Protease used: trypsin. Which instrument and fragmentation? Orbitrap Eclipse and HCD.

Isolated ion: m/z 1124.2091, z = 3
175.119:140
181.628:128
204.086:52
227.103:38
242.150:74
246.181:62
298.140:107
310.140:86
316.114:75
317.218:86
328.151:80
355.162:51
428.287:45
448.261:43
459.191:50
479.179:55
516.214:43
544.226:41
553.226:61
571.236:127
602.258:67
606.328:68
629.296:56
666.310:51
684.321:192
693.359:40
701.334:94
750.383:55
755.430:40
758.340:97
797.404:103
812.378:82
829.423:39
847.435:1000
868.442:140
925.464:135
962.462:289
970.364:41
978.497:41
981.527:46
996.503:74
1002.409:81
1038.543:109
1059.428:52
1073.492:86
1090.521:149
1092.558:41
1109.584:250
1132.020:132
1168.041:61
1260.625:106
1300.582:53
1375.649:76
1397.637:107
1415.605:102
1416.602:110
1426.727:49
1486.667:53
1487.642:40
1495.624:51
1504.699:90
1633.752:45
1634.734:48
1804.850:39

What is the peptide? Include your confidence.
LQPEAGSEILAPTEMGLEEDGLQDPGSGTMAVK (confident)

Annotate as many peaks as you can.
mz,ion
227.103,internal PE
242.150,b2
246.181,y2
298.140,internal PEA
310.140,internal PTE-H2O
317.218,y3
328.151,internal PTE
355.162,internal QPE
448.261,y4
459.191,internal PTEM
516.214,internal PTEMG
571.236,internal PEAGSE
606.328,y6
629.296,internal PTEMGL
666.310,b7-NH3
693.359,y7
750.383,y8
812.378,b8
829.423,y9-H2O
847.435,y9
925.464,b9
962.462,y10
1038.543,b10
1073.492,y11-NH3
1090.521,y11
1092.558,b11-NH3
1109.584,b11
1260.625,y13
1375.649,y14
1504.699,y15
1633.752,y16

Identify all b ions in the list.
b2, b8, b9, b10 and b11.

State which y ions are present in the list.
y2, y3, y4, y6, y7, y8, y9, y10, y11, y13, y14, y15 and y16.

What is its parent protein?
Rab11 family-interacting protein 5 (I79_016037, G3HYB3), residues 473 to 505 (not unique: other genes encoding it, 2).

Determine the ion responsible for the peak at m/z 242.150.
m/z 242.150 corresponds to b2, i.e. the first 2 residues (LQ), charge 1+.